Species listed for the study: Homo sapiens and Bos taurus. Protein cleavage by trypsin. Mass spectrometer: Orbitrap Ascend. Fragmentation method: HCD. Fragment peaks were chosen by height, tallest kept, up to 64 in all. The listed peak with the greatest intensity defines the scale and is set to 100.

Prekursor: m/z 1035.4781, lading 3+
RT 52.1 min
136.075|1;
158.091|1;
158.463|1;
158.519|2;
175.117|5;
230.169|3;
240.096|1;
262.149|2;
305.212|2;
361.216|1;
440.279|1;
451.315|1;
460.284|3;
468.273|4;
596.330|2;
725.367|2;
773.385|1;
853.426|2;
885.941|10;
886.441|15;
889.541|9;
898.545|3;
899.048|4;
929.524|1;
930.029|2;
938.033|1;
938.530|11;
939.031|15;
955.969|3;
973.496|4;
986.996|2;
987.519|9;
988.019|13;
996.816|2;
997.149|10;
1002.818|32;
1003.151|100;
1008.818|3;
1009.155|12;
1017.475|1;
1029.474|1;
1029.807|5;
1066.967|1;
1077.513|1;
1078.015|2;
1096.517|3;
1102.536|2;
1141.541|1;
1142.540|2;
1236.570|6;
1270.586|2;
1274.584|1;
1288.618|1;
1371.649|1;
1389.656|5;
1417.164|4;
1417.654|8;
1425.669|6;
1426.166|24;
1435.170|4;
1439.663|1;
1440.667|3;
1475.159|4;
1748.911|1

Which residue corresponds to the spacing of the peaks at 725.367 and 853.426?
The gap is 128.059, which matches glutamine (Q), residue mass 128.059.

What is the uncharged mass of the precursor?
3103.412 Da = 3 × (m/z − 1.00728).

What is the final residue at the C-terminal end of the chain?
R = arginine.

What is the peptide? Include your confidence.
* [TMTpro]-YQEQGGEAS[Phospho]PQRTWEQQQEVVSR	99%

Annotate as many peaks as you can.
1003.151 (precursor-H3PO4(3+) M+1) | 1002.818 (precursor-H3PO4(3+)) | 886.441 (y14(2+) M+1) | 885.941 (y14(2+)) | 1236.570 (b9-H3PO4) | 1389.656 (y11) | 175.117 (y1) | 1029.807 (precursor-NH3(3+)) | 973.496 (y8) | 468.273 (b1) | 955.969 (y16-H3PO4(2+)) | 1096.517 (b7) | 460.284 (y4) | 305.212 (cleaved tag) | 725.367 (b3) | 262.149 (y2) | 596.330 (b2) | 1078.015 (y19-H3PO4(2+) M+1) | 853.426 (b4) | 1102.536 (y9) | 361.216 (y3) | 773.385 (y12(2+)) | 1141.541 (y20-H3PO4(2+)) | 1029.474 (precursor-H2O(3+)) | 440.279 (a1) | 1288.618 (y10) | 158.091 (y1-NH3) | 1017.475 (b15-H3PO4(2+)) | 1371.649 (y11-H2O) | 1077.513 (y19-H3PO4(2+)) | 136.075 (imm(Y))

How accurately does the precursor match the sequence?
The calculated value is m/z 1035.4846, and the resulting error is -6.3 ppm.

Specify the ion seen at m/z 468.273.
The ion observed at m/z 468.273 is b1. It represents the first residue (Y), charge 1+.